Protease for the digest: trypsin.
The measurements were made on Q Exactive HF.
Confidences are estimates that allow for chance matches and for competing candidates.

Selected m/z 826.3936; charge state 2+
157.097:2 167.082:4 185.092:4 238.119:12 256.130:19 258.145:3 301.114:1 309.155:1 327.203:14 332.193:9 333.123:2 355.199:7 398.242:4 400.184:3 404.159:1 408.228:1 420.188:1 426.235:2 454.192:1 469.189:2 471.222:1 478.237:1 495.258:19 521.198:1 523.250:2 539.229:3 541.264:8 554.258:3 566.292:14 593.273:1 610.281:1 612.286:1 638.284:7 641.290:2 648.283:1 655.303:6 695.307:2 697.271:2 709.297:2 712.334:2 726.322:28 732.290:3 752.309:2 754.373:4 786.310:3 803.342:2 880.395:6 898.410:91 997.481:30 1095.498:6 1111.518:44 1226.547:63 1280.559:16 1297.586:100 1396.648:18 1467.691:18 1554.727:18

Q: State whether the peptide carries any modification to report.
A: Yes - carbamidomethylation on C11.

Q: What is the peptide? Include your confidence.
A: {"PSAVADNVATC(+57.02)AYGQK": "confident, 99%"}

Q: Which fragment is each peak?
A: 1297.59 y12; 898.41 y8; 1226.55 y11; 1111.52 y10; 997.48 y9; 726.32 y6; 495.26 y4; 256.13 b3; 1554.73 y15; 1467.69 y14; 1396.65 y13; 1280.56 y12-NH3; 327.20 a4; 566.29 y5; 238.12 b3-H2O; 332.19 y3; 541.26 b6; 638.28 b7-NH3; 355.20 b4; 880.40 y8-H2O; 655.30 b7; 167.08 b2-H2O; 185.09 b2; 754.37 b8; 398.24 a5; 258.15 y2-NH3; 400.18 int. VADN; 333.12 int. ATC(+57.02); 426.24 b5; 157.10 a2; 709.30 y6-NH3; 523.25 b6-H2O; 404.16 int. ATC(+57.02)A; 301.11 int. ADN; 478.24 y4-NH3; 408.23 b5-H2O; 420.19 int. AYGQ

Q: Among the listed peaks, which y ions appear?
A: y3, y4, y5, y6, y8, y9, y10, y11, y12, y13, y14 and y15.

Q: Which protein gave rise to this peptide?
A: SRS19B (BN1205_042290, A0A0F7UQZ7, Toxoplasma gondii), residues 225 to 240 (other genes whose proteins hold it: 2).

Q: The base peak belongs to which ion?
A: m/z 1297.586 is y12: the last 12 residues (ADNVATCAYGQK), charge 1+.

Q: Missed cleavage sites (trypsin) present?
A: No, none.